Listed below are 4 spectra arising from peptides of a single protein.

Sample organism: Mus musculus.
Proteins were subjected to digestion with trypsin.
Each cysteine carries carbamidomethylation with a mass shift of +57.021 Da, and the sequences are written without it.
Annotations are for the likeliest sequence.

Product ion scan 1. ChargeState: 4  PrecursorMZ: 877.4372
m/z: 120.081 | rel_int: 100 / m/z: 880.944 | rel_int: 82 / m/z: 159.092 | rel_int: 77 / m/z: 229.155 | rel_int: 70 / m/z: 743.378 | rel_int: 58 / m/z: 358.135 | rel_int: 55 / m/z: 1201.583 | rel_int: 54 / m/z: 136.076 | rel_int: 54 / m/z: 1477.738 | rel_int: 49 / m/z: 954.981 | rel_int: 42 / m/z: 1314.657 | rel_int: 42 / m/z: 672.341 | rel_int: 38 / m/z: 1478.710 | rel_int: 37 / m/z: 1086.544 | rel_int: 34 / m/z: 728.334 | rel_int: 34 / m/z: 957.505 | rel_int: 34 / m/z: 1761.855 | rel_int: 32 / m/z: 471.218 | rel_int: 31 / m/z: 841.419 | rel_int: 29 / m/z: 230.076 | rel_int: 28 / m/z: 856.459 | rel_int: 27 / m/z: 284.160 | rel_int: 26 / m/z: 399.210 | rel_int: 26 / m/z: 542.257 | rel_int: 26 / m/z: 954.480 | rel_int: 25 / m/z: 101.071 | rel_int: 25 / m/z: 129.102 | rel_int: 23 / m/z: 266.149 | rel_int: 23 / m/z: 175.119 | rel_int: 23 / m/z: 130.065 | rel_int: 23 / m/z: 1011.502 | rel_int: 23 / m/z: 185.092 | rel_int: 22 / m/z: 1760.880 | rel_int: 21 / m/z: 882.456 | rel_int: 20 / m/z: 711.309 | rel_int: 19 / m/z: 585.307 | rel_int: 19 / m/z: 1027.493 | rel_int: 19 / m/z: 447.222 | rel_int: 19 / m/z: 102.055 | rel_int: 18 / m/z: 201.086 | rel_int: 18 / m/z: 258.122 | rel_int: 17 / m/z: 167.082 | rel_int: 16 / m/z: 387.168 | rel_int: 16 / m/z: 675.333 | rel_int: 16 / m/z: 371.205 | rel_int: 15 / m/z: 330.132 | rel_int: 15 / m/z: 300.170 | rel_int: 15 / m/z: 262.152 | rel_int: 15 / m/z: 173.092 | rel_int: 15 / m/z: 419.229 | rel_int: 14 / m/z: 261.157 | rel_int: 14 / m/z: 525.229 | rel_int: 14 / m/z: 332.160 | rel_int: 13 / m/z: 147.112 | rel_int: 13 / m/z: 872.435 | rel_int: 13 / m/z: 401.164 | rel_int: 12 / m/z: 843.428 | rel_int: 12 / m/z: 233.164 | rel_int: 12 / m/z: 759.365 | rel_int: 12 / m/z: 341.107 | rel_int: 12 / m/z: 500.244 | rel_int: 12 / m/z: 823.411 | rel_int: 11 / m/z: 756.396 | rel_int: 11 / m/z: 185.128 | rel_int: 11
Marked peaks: {"101.07": "imm(Q)", "102.06": "imm(E)", "120.08": "imm(F)", "136.08": "imm(Y)", "159.09": "imm(W)", "167.08": "PS-H2O internal", "173.09": "TA internal", "175.12": "y(1)", "185.09": "PS internal", "185.13": "LA internal", "201.09": "AE internal", "230.08": "b(2)", "233.16": "LF-CO internal", "258.12": "AW internal", "261.16": "LF internal", "262.15": "y(2)", "266.15": "PSV-H2O internal", "284.16": "PSV internal", "300.17": "WL internal", "332.16": "FPS internal", "341.11": "b(3)-NH3", "358.14": "b(3)", "371.21": "LAW internal", "387.17": "WAE internal", "399.21": "y(3)", "447.22": "PSVY internal", "471.22": "b(4)", "525.23": "b(5)-NH3", "542.26": "b(5)", "585.31": "y(5)", "672.34": "y(6)", "675.33": "PSVYLD internal", "711.31": "b(6)-NH3", "728.33": "b(6)", "743.38": "y(7)", "823.41": "b(7)-H2O", "841.42": "b(7)", "856.46": "y(8)", "872.44": "y(16)-NH3++", "880.94": "y(16)++", "954.48": "y(17)++", "954.98": "y(17)++ iso1", "957.51": "y(9)", "1027.49": "b(8)", "1086.54": "y(10)", "1201.58": "y(11)", "1314.66": "y(12)", "1477.74": "y(13)", "1760.88": "y(16)"}
Potential peptides: {"NDQLAWLWAESTALFPSVYLDETLASSVHSR": "99%"}

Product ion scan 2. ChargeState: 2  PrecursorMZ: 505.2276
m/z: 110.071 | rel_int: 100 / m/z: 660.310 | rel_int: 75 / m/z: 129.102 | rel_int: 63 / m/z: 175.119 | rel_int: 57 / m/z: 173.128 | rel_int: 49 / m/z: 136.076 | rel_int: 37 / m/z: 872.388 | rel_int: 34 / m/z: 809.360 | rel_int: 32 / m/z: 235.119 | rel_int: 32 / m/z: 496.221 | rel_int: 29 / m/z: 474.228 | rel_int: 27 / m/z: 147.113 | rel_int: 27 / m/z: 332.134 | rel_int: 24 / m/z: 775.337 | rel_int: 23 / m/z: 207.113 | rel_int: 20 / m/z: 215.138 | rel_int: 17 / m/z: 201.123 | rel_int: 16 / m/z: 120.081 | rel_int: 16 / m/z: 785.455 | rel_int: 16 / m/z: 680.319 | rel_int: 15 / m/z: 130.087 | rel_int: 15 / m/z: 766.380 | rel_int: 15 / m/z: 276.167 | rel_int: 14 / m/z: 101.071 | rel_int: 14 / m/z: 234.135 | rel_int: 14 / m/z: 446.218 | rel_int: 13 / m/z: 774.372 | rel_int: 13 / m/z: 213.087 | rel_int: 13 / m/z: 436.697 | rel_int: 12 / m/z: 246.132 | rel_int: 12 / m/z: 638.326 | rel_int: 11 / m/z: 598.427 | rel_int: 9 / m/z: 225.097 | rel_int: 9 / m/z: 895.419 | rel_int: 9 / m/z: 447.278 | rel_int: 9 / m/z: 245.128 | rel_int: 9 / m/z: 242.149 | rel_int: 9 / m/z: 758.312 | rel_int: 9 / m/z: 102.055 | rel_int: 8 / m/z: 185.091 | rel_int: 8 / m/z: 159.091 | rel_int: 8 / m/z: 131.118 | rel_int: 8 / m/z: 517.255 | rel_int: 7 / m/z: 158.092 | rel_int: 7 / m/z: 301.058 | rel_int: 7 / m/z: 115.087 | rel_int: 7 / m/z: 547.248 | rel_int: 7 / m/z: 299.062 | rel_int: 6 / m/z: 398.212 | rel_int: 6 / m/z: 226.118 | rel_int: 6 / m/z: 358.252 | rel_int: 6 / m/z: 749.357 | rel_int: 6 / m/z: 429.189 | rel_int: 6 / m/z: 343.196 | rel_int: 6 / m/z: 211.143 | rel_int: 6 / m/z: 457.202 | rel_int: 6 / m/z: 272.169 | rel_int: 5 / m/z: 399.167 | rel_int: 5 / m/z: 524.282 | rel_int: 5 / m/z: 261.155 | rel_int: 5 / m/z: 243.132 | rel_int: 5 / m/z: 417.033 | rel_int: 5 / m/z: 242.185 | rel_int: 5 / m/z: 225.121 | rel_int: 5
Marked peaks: {"110.07": "imm(H)", "158.09": "y(1)-NH3", "159.09": "imm(W)", "175.12": "y(1)", "185.09": "PS internal", "213.09": "PD internal", "235.12": "b(2)", "332.13": "b(3)-H2O", "399.17": "PDW internal", "436.70": "y(7)++", "457.20": "y(4)-NH3", "474.23": "y(4)", "496.22": "parent-H2O++", "660.31": "y(5)", "758.31": "y(6)-NH3", "775.34": "y(6)", "872.39": "y(7)"}
Potential peptides: {"HPDWPSDR": "99%"}

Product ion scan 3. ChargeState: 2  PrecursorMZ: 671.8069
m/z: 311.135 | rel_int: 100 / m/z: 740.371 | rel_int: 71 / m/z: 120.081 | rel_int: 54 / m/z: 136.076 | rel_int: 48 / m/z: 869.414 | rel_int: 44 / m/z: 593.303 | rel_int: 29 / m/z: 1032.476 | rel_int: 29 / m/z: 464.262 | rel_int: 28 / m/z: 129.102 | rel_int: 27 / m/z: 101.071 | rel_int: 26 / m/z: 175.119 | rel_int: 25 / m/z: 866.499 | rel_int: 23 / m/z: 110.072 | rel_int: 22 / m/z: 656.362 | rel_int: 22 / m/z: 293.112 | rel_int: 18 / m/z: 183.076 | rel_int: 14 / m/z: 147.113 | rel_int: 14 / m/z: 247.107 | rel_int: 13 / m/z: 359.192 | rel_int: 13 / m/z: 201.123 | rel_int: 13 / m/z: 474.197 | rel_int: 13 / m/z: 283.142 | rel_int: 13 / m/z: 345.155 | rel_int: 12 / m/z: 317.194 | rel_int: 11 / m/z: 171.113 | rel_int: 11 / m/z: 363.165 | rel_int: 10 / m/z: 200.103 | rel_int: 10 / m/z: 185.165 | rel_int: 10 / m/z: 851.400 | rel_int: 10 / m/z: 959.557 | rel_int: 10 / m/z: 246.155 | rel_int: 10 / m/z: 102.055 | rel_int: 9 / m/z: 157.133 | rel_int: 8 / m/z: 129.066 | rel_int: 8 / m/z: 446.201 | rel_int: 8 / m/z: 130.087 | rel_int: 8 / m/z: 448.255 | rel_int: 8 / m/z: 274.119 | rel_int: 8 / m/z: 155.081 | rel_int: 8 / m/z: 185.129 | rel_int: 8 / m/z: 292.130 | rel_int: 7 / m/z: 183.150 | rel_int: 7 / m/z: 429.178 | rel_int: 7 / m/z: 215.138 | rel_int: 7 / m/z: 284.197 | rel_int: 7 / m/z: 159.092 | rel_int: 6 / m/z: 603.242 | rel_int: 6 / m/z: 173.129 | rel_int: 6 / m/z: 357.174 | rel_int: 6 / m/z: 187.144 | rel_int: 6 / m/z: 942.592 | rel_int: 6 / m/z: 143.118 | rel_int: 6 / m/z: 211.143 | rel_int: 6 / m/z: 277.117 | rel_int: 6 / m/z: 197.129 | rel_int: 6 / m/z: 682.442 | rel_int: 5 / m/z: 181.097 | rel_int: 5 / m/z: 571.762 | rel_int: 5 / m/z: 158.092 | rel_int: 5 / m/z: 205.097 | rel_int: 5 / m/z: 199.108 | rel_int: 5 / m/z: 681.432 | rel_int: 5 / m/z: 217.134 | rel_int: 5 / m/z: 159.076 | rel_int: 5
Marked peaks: {"101.07": "imm(Q)", "102.06": "imm(E)", "120.08": "imm(F)", "136.08": "imm(Y)", "155.08": "a(2)", "158.09": "y(1)-NH3", "175.12": "y(1)", "183.08": "b(2)", "200.10": "AQ internal", "246.16": "y(2)", "277.12": "EF internal", "283.14": "a(3)", "292.13": "QY internal", "293.11": "YE internal", "311.14": "b(3)", "317.19": "y(3)", "363.17": "AQY internal", "446.20": "a(4)", "464.26": "y(4)", "474.20": "b(4)", "571.76": "y(9)-H2O++", "593.30": "y(5)", "603.24": "b(5)", "740.37": "y(6)", "851.40": "y(7)-H2O", "869.41": "y(7)", "1032.48": "y(8)"}
Potential peptides: {"[Gln->pyro-Glu]-QAQYEFEFAAR": "99%"}

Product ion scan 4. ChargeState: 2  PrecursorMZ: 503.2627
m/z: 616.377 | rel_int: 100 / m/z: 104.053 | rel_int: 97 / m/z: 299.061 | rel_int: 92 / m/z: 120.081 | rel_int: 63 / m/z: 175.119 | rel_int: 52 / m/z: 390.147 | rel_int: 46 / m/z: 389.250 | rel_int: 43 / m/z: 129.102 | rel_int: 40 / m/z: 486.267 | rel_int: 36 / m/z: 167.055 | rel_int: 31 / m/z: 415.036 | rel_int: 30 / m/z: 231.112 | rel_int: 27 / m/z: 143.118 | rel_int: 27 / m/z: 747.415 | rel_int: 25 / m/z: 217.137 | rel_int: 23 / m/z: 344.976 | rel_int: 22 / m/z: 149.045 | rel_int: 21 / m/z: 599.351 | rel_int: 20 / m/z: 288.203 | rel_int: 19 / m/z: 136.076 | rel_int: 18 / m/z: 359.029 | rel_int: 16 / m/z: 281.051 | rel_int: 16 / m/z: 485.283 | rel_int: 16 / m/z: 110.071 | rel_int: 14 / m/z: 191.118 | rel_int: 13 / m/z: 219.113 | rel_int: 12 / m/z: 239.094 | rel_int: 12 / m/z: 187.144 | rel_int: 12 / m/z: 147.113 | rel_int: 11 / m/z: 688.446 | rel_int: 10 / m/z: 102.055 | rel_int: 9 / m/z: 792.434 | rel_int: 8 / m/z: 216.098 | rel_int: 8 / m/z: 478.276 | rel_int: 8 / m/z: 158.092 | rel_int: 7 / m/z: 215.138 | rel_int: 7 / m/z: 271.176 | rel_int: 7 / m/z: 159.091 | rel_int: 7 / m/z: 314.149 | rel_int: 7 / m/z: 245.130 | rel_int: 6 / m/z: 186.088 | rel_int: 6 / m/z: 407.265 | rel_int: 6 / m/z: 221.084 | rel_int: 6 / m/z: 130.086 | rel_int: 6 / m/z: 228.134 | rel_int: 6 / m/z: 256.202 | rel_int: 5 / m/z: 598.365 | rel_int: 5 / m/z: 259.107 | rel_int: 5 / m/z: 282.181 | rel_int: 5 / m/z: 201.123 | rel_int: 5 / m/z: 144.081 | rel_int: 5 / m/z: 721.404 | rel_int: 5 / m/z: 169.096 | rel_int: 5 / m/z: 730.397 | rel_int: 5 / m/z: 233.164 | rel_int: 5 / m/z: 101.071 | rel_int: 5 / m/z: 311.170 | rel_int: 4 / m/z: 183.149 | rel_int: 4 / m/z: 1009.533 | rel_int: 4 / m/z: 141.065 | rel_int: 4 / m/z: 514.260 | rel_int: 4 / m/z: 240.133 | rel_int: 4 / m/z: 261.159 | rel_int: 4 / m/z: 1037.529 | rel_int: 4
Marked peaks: {"101.07": "imm(Q)", "104.05": "imm(M)", "120.08": "imm(F)", "158.09": "y(1)-NH3", "175.12": "y(1)", "187.14": "TL-CO internal", "215.14": "TL internal", "216.10": "NT internal", "217.14": "ML-CO internal", "228.13": "LN internal", "231.11": "a(2)", "245.13": "ML internal", "259.11": "b(2)", "271.18": "y(2)-NH3", "288.20": "y(2)", "389.25": "y(3)", "390.15": "b(3)", "485.28": "y(4)-H2O", "486.27": "y(4)-NH3", "598.37": "y(5)-H2O", "599.35": "y(5)-NH3", "616.38": "y(5)", "730.40": "y(6)-NH3", "747.42": "y(6)"}
Potential peptides: {"[Gln->pyro-Glu]-QFMLNTLR": "99%"}

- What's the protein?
  Hyaluronidase-2 (Hyal2, O35632).

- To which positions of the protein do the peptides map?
  HPDWPSDR (163-170), QAQYEFEFAAR (174-184), QFMLNTLR (185-192), NDQLAWLWAESTALFPSVYLDETLASSVHSR (235-265).

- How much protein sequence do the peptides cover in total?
  They cover 58 of 473 residues (12%).